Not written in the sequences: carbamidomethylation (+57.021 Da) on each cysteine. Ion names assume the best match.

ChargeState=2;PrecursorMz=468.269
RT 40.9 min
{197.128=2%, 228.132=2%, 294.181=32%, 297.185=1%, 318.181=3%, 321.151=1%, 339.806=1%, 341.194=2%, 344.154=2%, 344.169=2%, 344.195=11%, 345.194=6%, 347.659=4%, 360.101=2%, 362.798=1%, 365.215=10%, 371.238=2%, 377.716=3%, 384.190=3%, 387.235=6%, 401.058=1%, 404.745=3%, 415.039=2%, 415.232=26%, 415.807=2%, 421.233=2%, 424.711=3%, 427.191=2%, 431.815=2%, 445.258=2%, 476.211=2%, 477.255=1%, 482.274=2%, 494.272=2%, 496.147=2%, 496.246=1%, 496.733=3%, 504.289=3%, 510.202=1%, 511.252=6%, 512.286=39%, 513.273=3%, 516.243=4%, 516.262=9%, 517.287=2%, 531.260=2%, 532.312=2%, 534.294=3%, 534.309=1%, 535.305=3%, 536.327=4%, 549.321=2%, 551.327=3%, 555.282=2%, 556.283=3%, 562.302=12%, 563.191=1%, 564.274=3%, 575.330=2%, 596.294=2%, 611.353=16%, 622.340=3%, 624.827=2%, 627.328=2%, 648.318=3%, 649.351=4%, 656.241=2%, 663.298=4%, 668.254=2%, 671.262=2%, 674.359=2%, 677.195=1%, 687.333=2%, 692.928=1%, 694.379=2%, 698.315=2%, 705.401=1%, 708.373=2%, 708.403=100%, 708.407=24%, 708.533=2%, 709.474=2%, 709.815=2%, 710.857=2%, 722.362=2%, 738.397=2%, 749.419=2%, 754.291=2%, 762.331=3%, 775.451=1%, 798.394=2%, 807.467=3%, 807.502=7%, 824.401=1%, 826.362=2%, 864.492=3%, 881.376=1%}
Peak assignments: 294.181: y2 +FK | 365.215: y3 +A | 512.286: y4 +F | 611.353: y5 +V | 708.407: y6 +P | 807.467: y7 +V | 864.492: y8 +G | 228.132: b3 +AGV | 494.272: y4-H2O | 318.181: int. VFA | 344.195: int. PVF | 415.232: int. PVFA | 562.302: int. PVFAF
Best hit: AGVPVFAFK 0.99
Intensity explained: 38%; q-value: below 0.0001; Protein: Adenosylhomocysteinase (ahcY, Q9ABH0); Protein's organism: Caulobacter vibrioides; Observed mass: 934.523 Da

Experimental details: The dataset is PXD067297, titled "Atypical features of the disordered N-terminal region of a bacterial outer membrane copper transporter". Sample origin: Caulobacter vibrioides NA1000. Experimental condition: strain: NA1000; medium: PYE. Protease: trypsin. Acquisition instrument: timsTOF Pro.